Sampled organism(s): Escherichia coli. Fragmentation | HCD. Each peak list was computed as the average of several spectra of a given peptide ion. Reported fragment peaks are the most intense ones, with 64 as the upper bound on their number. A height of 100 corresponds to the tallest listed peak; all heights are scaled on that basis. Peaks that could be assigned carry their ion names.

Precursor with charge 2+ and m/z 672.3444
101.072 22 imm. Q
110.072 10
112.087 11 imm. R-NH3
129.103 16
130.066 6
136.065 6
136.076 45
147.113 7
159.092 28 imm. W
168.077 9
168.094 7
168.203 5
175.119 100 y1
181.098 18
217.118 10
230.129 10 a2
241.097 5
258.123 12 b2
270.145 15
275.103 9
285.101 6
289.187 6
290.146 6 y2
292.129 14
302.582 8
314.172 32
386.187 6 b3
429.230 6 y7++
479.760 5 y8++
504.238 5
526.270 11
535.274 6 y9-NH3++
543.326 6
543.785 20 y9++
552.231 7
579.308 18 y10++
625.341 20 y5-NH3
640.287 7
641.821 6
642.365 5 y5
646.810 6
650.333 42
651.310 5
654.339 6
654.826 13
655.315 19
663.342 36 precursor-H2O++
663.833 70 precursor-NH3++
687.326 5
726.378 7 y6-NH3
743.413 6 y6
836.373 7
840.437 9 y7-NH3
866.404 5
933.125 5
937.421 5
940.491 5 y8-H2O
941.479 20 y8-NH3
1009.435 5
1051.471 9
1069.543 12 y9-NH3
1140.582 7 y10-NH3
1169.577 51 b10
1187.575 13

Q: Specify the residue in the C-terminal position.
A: The residue is arginine (R).

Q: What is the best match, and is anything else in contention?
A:
* WAQTNTPVRDR, probability 99%

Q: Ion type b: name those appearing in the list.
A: b2, b3 and b10.

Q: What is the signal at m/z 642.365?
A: The ion observed at m/z 642.365 is y5. It represents the last 5 residues (PVRDR), charge 1+.

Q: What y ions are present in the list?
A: y1, y2, y5, y6, y7, y8, y9 and y10.